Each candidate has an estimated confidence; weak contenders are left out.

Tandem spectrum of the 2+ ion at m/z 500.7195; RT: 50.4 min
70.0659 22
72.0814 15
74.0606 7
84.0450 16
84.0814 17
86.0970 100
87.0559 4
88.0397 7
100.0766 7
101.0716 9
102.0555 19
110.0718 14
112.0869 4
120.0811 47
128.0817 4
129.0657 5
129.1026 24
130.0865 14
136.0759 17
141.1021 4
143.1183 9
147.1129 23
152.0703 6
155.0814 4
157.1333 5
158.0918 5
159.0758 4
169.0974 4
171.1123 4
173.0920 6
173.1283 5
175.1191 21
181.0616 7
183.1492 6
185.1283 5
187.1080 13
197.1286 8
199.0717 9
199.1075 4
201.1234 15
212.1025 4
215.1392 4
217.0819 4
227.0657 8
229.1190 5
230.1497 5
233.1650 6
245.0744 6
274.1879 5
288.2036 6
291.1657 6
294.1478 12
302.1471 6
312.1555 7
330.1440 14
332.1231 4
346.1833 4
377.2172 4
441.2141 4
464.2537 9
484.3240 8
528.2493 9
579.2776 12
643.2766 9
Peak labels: E-H2O immonium (84.0450), K-NH3 immonium (84.0814), L/I immonium (86.0970), D immonium (88.0397), a1 (102.0555), F immonium (120.0811), y1-H2O (129.1026), y1-NH3 (130.0865), y1 (147.1129), a2 (217.0819), b2-H2O (227.0657), y2-CH4SO (230.1497), b2 (245.0744), y2 (294.1478), y3-CH4SO (377.2172), y3 (441.2141), y4-CH4SO (464.2537), y4 (528.2493), y5-CH4SO (579.2776), y5 (643.2766)
Likeliest peptide: EDIDSFM[+15.9949]K 99%
Modified residues: oxidation on M7
Molecular formula: C42H65N9O17S
Theoretical neutral mass: 999.4219 Da
Precursor error: +2.5 ppm
Matched intensity: 52%
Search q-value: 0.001
Protein match: J domain-containing protein (dnj-23, Q22751)
Position in protein: 110-117
Organism: Caenorhabditis elegans
Measured neutral mass: 999.424 Da

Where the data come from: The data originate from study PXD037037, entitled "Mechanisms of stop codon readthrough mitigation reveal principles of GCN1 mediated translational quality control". Species in the dataset: Caenorhabditis elegans and Homo sapiens. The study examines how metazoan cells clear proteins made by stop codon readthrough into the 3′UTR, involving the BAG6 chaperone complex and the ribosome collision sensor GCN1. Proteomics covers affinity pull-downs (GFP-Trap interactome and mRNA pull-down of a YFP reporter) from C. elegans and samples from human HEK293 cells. The digesting enzyme was trypsin. Mass spectrometer: Q Exactive HF. Fragmentation method: HCD.